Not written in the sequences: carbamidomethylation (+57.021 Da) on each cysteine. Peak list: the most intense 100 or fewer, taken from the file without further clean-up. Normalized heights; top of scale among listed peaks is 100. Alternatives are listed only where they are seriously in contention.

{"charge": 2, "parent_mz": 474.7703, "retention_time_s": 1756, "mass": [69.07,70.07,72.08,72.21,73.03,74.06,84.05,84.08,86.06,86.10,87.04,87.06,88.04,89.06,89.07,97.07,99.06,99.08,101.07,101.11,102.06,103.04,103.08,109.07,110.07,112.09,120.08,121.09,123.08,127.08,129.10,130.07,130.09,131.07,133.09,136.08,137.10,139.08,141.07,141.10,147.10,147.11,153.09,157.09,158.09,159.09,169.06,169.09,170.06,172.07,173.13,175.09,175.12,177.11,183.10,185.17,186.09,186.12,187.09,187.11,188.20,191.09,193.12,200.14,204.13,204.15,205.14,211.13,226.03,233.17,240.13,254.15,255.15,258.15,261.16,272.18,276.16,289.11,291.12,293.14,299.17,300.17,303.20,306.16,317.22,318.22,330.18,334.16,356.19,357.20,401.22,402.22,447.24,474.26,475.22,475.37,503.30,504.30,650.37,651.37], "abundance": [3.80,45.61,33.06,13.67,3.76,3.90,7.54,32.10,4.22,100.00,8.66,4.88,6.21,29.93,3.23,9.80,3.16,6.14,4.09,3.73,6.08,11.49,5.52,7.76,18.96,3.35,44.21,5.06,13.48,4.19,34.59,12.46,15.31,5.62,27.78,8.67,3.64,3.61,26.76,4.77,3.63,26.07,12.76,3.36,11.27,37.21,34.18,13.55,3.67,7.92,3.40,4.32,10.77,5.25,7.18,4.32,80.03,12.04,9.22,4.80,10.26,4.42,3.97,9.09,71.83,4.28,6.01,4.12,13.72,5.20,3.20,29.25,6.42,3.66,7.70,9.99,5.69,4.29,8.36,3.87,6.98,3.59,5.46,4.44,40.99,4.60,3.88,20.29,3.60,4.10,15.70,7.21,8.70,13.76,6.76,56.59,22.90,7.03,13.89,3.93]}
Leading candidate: ANLFWLGK, 99%
Mods: none
Chemical formula: C47H69N11O10
Monoisotopic mass: 947.5229 Da
Error: +3.3 ppm
Intensity explained: 51%
Bond coverage: 6 of 7
Observed mass: 947.526 Da
Peak labels:
* 84.08 = immonium K-NH3
* 86.10 = immonium L/I
* 87.06 = immonium N
* 101.11 = immonium K
* 120.08 = immonium F
* 121.09 = immonium F+i
* 129.10 = y1-H2O
* 130.09 = y1-NH3
* 147.11 = y1
* 158.09 = a2
* 159.09 = immonium W
* 169.06 = b2-NH3
* 170.06 = b2-NH3+i
* 186.09 = b2
* 186.12 = y2-H2O
* 187.09 = b2+i
* 187.11 = y2-NH3
* 204.13 = y2
* 205.14 = y2+i
* 233.17 = int. LF-CO
* 261.16 = int. LF
* 272.18 = int. WL-CO
* 299.17 = b3
* 300.17 = int. WL
* 306.16 = int. FW-CO
* 317.22 = y3
* 318.22 = y3+i
* 334.16 = int. FW
* 447.24 = int. LFW
* 503.30 = y4
* 504.30 = y4+i
* 650.37 = y5

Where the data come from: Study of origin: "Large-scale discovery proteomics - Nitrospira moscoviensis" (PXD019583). The sample was sourced from Nitrospira moscoviensis. Experimental condition: strain: M-1; genome: NZ_CP011801.1; material: cells; medium: NOB mineral salts medium with nitrite; setting: membrane bioreactor, steady state; extract: membrane protein fraction (DDM solubilised). Digest: trypsin. Acquired on Q Exactive.